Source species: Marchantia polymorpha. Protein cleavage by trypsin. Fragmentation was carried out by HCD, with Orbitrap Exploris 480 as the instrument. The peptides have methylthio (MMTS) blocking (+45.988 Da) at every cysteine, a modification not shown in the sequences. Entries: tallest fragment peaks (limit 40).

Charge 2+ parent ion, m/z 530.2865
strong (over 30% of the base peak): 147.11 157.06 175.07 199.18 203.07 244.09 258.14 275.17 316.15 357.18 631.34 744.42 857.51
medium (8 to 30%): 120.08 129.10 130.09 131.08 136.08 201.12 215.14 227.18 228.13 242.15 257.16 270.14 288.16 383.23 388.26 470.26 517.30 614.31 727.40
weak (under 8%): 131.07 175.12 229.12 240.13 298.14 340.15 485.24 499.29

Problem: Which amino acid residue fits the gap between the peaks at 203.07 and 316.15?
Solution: The two peaks differ by 113.08; this matches leucine or isoleucine (L/I), residue mass 113.08.

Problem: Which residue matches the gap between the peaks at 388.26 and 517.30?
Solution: Gap 129.04: glutamate (E), residue mass 129.04.

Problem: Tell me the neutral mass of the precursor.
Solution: 1058.558 Da, i.e. (m/z − 1.00728) × 2.

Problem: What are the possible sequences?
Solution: SDLLNELQK (confidence 0.99)

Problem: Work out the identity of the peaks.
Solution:
- y6, 744.42
- y5, 631.34
- b2, 203.07
- b3, 316.15
- internal LNE, 357.18
- a2, 175.07
- y2-NH3, 258.14
- internal LL-CO, 199.18
- y7, 857.51
- internal NE, 244.09
- y1, 147.11
- y2, 275.17
- y1-H2O, 129.10
- y3, 388.26
- y2-H2O, 257.16
- internal DL-CO, 201.12
- y1-NH3, 130.09
- internal LLNE, 470.26
- internal LL, 227.18
- y4, 517.30
- y5-NH3, 614.31
- internal LN, 228.13
- internal LQ, 242.15
- y6-NH3, 727.40
- a3, 288.16
- y4-H2O, 499.29
- internal DL, 229.12
- internal NELQ, 485.24
- b3-H2O, 298.14

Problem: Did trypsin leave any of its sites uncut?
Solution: Zero missed sites.